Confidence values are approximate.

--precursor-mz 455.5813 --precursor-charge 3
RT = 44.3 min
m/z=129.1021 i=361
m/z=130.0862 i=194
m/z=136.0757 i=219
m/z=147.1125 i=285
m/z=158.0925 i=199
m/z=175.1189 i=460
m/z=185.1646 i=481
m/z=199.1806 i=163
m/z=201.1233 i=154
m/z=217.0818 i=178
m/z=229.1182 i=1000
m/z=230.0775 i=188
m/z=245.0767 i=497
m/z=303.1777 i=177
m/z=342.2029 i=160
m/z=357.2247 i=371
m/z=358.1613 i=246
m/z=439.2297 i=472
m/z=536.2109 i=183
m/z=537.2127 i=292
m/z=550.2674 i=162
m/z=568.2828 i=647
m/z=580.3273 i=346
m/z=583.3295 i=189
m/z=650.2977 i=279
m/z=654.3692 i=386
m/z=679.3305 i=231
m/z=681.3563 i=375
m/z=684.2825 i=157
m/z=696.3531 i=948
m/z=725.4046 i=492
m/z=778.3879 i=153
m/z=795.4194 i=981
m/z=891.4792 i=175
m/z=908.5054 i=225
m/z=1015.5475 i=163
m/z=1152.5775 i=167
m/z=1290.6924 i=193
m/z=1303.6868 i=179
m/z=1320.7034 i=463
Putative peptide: IVDELVQQHQR (0.99)
Modified residues: none; Monoisotopic mass: 1363.7208 Da; Precursor error: +0.9 ppm; Bonds covered: 6 of 10; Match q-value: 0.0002; Protein: EGF-like domain-containing protein (g.42307, A0A1B6GIG2); Residues the ladder does not order: I1-V2, D3-E4, Q7-H9
What each peak is:
| m/z | ion |
|---|---|
| 158.0925 | y1-NH3 |
| 175.1189 | y1 |
| 185.1646 | a2 |
| 303.1777 | y2 |
| 342.2029 | int. ELV |
| 358.1613 | int. DEL |
| 568.2828 | y9-NH3^2 |
| 679.3305 | y5-NH3 |
| 696.3531 | y5 |
| 778.3879 | y6-NH3 |
| 795.4194 | y6 |
| 891.4792 | y7-NH3 |
| 908.5054 | y7 |
| 1152.5775 | y9 |

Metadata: Experimental condition: organism: Cuerna striata; material: spermatostyles (pooled from several males); extract: SDS-PAGE gel slice, in-gel tryptic digest; fraction: gel slice 2. Proteolytic enzyme: trypsin. Measured on Orbitrap Fusion Lumos.